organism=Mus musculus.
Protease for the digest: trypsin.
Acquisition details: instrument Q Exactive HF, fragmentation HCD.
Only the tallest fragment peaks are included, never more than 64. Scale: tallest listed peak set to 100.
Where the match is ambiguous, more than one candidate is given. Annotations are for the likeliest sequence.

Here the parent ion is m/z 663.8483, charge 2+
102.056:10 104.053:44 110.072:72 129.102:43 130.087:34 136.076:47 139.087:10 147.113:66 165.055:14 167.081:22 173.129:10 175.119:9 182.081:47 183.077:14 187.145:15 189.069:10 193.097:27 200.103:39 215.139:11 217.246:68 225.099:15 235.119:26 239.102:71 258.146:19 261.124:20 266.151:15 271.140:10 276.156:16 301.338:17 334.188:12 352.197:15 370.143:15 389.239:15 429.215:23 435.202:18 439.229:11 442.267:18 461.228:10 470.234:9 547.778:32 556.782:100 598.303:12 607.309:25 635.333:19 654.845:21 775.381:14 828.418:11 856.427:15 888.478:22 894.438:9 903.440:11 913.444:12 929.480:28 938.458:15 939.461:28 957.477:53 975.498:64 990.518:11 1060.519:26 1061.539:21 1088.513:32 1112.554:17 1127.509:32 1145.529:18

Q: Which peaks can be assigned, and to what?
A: {"147.113": "y1", "276.156": "y2", "389.239": "y3", "775.381": "y6", "975.498": "y8", "1112.554": "y9", "556.782": "y9++", "607.309": "y10++", "215.139": "b2", "352.197": "b3", "439.229": "b4", "938.458": "b8", "129.102": "y1-H2O", "130.087": "y1-NH3", "258.146": "y2-H2O", "957.477": "y8-H2O", "547.778": "y9-H2O++", "598.303": "y10-H2O++", "334.188": "b3-H2O", "187.145": "a2", "654.845": "precursor-H2O++", "225.099": "int HS", "102.056": "immonium E", "110.072": "immonium H"}

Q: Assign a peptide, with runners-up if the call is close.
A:
1. LTHSLQEELEK	99%

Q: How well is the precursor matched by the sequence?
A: The deviation from the calculated m/z of 663.8486 is -0.5 ppm.

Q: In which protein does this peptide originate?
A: Dystonin (Dst, Q91ZU6), residues 3843 to 3853.

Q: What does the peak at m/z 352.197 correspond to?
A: You are looking at b3 at m/z 352.197, which corresponds to the first 3 residues (LTH), charge 1+.

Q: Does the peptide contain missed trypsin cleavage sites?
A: None present.